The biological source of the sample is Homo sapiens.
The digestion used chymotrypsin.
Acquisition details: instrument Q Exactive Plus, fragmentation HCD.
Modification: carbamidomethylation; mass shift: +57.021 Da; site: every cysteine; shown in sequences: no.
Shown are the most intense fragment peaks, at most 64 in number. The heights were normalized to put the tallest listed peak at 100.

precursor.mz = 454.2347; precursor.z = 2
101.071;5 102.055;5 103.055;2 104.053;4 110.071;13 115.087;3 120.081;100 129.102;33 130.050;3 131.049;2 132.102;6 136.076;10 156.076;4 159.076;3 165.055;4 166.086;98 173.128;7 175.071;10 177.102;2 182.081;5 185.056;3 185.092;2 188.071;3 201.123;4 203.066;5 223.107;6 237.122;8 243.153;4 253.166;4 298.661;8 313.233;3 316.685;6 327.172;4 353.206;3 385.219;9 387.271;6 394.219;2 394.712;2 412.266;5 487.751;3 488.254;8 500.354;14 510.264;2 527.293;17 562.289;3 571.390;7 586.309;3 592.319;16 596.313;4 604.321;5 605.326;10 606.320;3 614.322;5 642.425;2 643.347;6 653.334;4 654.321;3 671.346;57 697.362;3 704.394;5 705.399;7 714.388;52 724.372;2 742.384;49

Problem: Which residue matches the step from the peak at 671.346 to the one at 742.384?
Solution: The peaks are 71.038 apart, matching alanine (A) with residue mass 71.037.

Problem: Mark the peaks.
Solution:
y1 +F: 166.086
y2 +A: 237.122
b4: 412.266
b5 +D: 527.293
b6 +S: 614.322
b7 +G: 671.346
b8 +A: 742.384
b5-NH3: 510.264
b6-H2O: 596.313
b6-H2O 2+: 298.661
b7-H2O: 653.334
b7-NH3: 654.321
b7-H2O 2+: 327.172
b8-H2O: 724.372
a7: 643.347
a8: 714.388
int(DS-CO): 175.071
int(DS-H2O): 185.056
int(DS): 203.066
imm. F: 120.081

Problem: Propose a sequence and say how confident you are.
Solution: RAALDSGAF
Confidence: 0.99
Not ruled out: none

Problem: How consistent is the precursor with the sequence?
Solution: By calculation the m/z is 454.2352, which means an error of -1.2 ppm.

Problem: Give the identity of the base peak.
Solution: The signal at m/z 120.081 is annotated imm. F: the immonium ion of phenylalanine.

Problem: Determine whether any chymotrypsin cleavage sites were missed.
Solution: Yes, 1; the enzyme did not cut after L4.

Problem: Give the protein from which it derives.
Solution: N-acylneuraminate cytidylyltransferase (CMAS, Q8NFW8), residues 77 to 85.